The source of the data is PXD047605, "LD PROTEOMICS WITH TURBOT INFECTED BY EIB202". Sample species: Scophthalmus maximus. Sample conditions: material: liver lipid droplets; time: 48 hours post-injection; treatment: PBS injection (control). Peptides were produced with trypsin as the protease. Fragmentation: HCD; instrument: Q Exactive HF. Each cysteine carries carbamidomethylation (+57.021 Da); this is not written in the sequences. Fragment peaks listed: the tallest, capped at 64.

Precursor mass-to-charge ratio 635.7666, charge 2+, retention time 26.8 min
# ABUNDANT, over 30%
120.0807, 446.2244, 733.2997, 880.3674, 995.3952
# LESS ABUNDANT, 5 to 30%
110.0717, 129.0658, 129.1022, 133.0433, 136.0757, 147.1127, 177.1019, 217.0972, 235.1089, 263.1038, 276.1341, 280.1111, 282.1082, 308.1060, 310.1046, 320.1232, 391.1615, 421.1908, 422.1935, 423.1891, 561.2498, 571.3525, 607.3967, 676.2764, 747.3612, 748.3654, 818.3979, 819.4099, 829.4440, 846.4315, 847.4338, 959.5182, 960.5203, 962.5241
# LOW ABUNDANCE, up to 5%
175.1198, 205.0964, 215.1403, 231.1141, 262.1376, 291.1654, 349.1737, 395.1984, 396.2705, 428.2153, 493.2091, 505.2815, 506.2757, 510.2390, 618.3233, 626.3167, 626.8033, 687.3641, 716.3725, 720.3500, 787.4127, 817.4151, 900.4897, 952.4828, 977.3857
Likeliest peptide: AGFDFGDDPSDK
Match confidence: 99%
Modifications: none
Molecular formula: C55H75N13O22
Monoisotopic mass: 1269.5150 Da
Backbone bonds with an ion: 10 of 11
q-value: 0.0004
Precursor neutral mass: 1269.519 Da
Termini: one end was not made by the enzyme
Residues whose order the peaks leave open: A1-G2
Ions assigned: 120.0807: immonium F; 733.2997: y7; 446.2244: y4; 995.3952: y9; 880.3674: y8; 263.1038: internal-FD; 391.1615: b4; 320.1232: internal-GFD; 561.2498: y5; 276.1341: b3; 235.1089: internal-FD-CO; 129.0658: b2; 129.1022: y1-H2O; 147.1127: y1; 177.1019: internal-GF-CO; 676.2764: y6; 205.0964: internal-GF; 262.1376: y2; 428.2153: y4-H2O; 977.3857: y9-H2O; 349.1737: y3